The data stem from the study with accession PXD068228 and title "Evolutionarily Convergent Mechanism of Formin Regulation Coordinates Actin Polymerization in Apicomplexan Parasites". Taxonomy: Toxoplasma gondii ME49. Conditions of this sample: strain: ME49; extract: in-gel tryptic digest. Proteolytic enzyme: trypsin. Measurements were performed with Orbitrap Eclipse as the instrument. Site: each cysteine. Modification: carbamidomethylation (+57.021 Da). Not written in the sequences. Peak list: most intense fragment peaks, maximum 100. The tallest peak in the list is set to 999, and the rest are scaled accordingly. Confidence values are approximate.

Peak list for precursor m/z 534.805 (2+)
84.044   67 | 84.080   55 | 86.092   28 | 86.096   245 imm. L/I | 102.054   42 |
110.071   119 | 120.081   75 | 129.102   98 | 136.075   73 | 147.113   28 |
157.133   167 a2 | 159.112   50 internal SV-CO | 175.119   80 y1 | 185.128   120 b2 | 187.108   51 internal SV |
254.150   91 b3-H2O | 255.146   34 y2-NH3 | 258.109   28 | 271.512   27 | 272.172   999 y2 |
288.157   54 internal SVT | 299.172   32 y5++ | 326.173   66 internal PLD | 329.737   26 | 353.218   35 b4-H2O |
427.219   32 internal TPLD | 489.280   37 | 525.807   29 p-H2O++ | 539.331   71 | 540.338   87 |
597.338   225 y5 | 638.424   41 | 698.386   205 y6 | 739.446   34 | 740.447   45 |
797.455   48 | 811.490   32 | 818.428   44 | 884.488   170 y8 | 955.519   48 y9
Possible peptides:
#1 LASVTPLDPR 99%
Modifications: none
Intensity explained: 71%
Backbone bonds with an ion: 6 of 9
Species: Toxoplasma gondii
Residues the ladder does not order: S3-V4, P6-D8